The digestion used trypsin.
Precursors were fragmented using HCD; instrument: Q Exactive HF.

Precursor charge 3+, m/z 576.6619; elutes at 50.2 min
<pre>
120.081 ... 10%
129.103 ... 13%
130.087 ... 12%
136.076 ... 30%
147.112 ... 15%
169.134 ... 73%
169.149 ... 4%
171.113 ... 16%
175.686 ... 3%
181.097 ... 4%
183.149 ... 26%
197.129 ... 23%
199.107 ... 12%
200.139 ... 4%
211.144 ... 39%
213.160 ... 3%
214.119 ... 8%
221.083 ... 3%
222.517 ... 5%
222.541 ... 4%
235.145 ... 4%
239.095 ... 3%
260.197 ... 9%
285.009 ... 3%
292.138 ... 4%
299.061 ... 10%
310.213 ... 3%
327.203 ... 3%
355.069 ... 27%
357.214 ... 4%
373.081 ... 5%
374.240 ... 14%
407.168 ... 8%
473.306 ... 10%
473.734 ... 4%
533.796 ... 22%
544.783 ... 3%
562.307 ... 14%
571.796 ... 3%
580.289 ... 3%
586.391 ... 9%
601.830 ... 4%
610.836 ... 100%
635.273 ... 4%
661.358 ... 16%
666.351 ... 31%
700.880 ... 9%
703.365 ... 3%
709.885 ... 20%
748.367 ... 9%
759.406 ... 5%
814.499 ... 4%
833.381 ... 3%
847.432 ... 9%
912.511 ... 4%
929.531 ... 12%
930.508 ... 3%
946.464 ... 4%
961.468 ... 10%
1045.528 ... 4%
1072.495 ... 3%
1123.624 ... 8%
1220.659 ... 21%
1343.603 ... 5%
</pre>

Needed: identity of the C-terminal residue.
Lysine, symbol K.

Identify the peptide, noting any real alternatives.
IPVPTPGHDEVLVNIK
Confidence in the match: very strong

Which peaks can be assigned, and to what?
129.10,y1-H2O
130.09,y1-NH3
147.11,y1
169.13,internal PV-CO
171.11,internal PT-CO
181.10,internal PT-H2O
183.15,a2
197.13,internal PV
199.11,internal PT
211.14,b2
213.16,internal VL
214.12,internal VN
260.20,y2
292.14,internal PGH
310.21,b3
327.20,internal LVN
357.21,y3-NH3
374.24,y3
407.17,internal PGHD
473.31,y4
533.80,y9^2
562.31,y10^2
571.80,b11^2
586.39,y5
601.83,y11-H2O^2
610.84,y11^2
635.27,internal PGHDEV
661.36,y12^2
700.88,y13-H2O^2
709.89,y13^2
814.50,y7
912.51,y8-NH3
929.53,y8
1123.62,y10
1220.66,y11

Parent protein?
alcohol dehydrogenase (SMACR_05994, A0A8S8ZUQ5), residues 27 to 42.

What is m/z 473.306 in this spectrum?
The peak at m/z 473.306 is the ion y4, which here means the last 4 residues (VNIK), charge 1+.